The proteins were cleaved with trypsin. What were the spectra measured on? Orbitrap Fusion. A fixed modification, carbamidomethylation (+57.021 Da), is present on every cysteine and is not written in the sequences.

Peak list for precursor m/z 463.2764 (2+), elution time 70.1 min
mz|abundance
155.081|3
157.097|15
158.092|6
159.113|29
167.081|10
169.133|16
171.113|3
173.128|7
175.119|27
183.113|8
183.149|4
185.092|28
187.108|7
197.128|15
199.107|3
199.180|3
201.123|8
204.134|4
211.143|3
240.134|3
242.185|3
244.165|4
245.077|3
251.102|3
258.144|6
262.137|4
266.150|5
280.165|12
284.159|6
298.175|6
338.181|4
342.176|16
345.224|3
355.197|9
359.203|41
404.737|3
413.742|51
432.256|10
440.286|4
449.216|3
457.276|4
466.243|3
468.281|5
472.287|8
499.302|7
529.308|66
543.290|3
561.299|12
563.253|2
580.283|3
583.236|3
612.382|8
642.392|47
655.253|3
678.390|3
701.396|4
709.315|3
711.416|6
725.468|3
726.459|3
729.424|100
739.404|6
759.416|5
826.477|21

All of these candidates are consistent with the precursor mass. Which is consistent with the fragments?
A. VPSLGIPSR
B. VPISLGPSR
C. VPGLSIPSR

Result: A, VPSLGIPSR.

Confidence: very high, 99%
Fragment matches: 157.097 is PS-CO internal, 158.092 is y1-NH3+, 167.081 is PS-H2O internal, 169.133 is a2+, 171.113 is LG internal, 173.128 is SL-CO internal, 175.119 is y1+, 183.113 is SL-H2O internal, 183.149 is IP-CO internal, 185.092 is PS internal, 197.128 is b2+, 201.123 is SL internal, 211.143 is IP internal, 240.134 is SLG-H2O internal, 258.144 is SLG internal, 266.150 is b3-H2O+, 280.165 is PSL-H2O internal, 284.159 is b3+, 298.175 is PSL internal, 342.176 is y3-NH3+, 355.197 is PSLG internal, 359.203 is y3+, 404.737 is y8-H2O++, 413.742 is y8++, 468.281 is PSLGI internal, 472.287 is y4+, 529.308 is y5+, 642.392 is y6+, 711.416 is y7-H2O+, 729.424 is y7+, 826.477 is y8+